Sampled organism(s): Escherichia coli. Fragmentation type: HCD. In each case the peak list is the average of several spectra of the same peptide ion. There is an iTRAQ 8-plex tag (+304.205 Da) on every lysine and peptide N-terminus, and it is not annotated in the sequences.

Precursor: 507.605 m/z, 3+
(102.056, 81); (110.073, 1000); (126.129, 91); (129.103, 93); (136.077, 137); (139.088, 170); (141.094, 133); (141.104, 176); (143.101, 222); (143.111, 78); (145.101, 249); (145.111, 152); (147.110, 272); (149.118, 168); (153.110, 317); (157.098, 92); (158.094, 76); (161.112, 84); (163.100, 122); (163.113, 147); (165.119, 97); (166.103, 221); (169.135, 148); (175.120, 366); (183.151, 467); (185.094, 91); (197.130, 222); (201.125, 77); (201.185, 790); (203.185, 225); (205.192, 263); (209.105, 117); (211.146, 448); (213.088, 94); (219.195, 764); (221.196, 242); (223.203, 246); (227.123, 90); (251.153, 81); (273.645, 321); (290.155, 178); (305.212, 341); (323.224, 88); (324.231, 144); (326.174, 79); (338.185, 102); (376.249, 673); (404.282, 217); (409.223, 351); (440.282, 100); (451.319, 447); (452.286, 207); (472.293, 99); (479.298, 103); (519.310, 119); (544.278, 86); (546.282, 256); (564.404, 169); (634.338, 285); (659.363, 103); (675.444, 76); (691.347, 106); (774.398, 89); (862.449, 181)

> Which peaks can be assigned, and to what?
175.120 y1 +R, 338.185 y2 +Y, 409.223 y3 +A, 546.282 y4 +H, 273.645 y4^2, 659.363 y5 +I, 774.398 y6 +D, 404.282 b1 +V, 519.310 b2 +D, 634.338 b3 +D, 862.449 b5 +LD, 158.094 y1-17, 110.073 imm. H, 136.077 imm. Y, 305.212 intact tag

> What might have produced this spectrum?
1) VDDLDIHAYR (prob. 99%)